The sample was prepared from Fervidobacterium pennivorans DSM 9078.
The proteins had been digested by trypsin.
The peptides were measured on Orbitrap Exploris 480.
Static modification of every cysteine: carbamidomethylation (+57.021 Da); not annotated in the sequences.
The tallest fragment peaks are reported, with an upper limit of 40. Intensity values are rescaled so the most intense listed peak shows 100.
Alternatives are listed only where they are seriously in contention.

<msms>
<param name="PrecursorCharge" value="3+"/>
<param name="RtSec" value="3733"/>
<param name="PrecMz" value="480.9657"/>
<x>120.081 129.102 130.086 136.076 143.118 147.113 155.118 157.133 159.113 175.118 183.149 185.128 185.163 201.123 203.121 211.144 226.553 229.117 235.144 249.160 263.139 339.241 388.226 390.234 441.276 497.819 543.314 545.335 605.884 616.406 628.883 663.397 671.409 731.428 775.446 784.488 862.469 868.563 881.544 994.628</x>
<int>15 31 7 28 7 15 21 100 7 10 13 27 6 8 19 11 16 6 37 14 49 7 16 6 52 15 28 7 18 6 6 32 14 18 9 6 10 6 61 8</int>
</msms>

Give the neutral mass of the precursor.
1439.875 Da, which is the difference m/z − 1.00728 multiplied by 3.

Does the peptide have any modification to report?
None to report.

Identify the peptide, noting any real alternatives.
AIVYLPIKPEVAK (confidence 99%)

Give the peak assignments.
147.113 y1
159.113 y3^2
543.314 y5
671.409 y6
784.488 y7
881.544 y8
441.276 y8^2
994.628 y9
497.819 y9^2
628.883 y11^2
185.128 b2
129.102 y1-H2O
130.086 y1-NH3
201.123 y2-NH3
157.133 a2
183.149 int(LP-CO)
211.144 int(LP)
229.117 int(EV)
235.144 int(VY-CO)
263.139 int(VY)
339.241 int(PIK)
136.076 imm. Y

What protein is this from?
Tetratricopeptide repeat protein (Ferpe_1788, H9UE98), residues 6 to 18.

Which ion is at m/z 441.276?
At m/z 441.276: y8^2, corresponding to the last 8 residues (PIKPEVAK), charge 2+.